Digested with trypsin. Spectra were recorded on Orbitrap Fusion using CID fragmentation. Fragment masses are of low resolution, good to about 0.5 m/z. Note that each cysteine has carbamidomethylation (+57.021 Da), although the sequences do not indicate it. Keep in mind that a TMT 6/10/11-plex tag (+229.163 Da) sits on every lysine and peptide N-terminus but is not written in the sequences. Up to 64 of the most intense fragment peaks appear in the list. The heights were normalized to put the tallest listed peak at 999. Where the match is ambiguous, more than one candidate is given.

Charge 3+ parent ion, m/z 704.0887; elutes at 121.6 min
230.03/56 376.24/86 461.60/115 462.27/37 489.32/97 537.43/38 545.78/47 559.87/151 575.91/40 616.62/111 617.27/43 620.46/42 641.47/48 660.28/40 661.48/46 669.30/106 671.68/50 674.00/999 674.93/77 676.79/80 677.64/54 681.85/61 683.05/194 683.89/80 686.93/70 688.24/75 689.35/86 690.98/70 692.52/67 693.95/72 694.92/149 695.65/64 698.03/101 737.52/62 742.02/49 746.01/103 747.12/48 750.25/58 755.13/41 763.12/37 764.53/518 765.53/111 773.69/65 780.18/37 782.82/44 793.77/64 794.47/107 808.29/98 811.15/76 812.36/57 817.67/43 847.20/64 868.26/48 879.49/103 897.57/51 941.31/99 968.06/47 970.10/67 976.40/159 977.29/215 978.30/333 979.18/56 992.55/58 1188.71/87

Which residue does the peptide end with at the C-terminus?
K, that is, lysine.

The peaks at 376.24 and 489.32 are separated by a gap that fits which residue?
Delta = 113.08; match: leucine or isoleucine (L/I) (residue mass 113.08).

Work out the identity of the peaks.
376.24 = y1 +K, 489.32 = y2 +L, 620.46 = y3 +M, 764.53 = y5 +GS, 879.49 = y6 +D, 992.55 = y7 +I, 1188.71 = y9 +PV, 773.69 = y10++ +K, 847.20 = y11++ +F, 897.57 = y12++ +T, 559.87 = b6++, 616.62 = b7++ +I, 674.00 = b8++ +D, 746.01 = b10++ +GS, 689.35 = y4-H2O, 698.03 = precursor-H2O+++, 765.53 = y5 isotope

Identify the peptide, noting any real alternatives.
STFKPVIDGSMLK 99%

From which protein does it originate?
MAP7 domain-containing protein 3 (MAP7D3, Q8IWC1), residues 52 to 64.

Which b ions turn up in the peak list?
b6, b7, b8 and b10.

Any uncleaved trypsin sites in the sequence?
None present.